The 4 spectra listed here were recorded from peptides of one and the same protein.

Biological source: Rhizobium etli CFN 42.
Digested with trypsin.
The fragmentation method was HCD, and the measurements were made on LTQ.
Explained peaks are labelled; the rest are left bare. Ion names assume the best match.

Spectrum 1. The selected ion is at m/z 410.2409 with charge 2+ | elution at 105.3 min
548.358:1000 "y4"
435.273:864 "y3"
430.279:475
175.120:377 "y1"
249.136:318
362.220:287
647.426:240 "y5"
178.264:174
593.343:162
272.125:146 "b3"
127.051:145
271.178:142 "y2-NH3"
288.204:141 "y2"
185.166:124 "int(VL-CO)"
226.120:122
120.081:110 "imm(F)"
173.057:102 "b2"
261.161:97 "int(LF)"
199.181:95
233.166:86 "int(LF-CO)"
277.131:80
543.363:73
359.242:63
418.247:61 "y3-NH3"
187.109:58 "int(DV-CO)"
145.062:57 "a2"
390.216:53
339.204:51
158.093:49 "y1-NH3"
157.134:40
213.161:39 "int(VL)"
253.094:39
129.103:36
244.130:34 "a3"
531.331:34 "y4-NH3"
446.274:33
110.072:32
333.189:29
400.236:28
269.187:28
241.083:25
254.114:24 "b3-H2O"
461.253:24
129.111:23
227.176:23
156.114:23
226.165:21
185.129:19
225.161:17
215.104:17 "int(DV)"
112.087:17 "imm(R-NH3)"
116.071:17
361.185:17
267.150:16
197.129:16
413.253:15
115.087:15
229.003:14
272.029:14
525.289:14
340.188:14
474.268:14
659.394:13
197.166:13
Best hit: GDVLFLR (confidence 0.99)

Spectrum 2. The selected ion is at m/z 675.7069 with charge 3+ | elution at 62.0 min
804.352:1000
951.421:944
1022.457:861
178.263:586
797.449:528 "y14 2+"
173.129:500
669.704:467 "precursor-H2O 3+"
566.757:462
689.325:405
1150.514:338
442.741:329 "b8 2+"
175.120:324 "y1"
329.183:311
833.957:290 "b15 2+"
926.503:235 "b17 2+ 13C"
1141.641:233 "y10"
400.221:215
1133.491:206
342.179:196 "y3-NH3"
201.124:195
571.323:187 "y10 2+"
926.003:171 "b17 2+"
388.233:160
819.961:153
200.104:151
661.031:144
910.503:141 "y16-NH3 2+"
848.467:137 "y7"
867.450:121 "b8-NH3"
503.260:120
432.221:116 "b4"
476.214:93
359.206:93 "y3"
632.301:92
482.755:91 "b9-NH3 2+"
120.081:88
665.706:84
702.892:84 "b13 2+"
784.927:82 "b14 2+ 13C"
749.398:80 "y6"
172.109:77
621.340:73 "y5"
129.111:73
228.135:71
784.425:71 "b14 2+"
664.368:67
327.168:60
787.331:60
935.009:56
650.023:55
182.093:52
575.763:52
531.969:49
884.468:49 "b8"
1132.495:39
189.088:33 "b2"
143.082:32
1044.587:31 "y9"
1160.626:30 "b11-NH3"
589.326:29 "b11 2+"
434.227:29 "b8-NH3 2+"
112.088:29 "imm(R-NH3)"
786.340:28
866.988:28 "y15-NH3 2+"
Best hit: STSRPQARPPVVQYVPSR (confidence 0.99)

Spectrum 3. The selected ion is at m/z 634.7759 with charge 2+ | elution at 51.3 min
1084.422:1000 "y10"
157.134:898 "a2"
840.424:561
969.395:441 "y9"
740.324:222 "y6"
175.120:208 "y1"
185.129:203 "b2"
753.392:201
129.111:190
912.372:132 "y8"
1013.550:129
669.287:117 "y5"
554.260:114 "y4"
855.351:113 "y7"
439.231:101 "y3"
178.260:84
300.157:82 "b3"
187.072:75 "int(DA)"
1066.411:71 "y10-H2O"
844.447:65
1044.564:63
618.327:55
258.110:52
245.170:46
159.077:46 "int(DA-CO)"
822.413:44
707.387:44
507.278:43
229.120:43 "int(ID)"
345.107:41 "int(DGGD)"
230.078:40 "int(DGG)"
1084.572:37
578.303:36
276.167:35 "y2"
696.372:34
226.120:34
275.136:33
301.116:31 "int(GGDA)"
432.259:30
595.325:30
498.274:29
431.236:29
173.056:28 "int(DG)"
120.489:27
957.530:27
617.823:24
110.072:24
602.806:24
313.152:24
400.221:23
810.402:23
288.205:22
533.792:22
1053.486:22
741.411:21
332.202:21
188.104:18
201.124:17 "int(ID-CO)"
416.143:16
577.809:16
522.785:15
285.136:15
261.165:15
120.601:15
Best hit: AIDGGDADDYTR (confidence 0.99)

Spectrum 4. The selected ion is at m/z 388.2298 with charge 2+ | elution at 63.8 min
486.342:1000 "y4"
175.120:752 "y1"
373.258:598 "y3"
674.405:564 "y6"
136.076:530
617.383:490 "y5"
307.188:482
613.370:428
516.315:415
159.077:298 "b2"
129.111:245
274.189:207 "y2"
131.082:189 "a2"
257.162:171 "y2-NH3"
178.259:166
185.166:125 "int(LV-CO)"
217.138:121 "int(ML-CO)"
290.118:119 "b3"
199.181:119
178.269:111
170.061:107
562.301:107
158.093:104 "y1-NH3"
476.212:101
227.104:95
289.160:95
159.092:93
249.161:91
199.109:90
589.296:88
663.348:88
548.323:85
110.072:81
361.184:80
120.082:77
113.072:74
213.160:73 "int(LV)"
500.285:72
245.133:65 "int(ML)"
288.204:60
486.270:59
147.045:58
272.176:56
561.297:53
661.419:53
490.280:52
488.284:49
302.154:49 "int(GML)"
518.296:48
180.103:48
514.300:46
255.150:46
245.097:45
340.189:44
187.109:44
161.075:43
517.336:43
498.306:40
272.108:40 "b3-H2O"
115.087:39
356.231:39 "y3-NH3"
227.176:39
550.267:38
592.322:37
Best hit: TGMLVVR (confidence 0.99)

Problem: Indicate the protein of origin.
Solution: Hypothetical conserved protein (RHE_PE00126, Q2K0B8).

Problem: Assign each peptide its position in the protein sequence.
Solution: AIDGGDADDYTR (132-143), STSRPQARPPVVQYVPSR (167-184), TGMLVVR (253-259), GDVLFLR (291-297).

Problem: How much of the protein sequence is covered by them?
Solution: The peptides include 44 of the 534 residues of the protein (8%).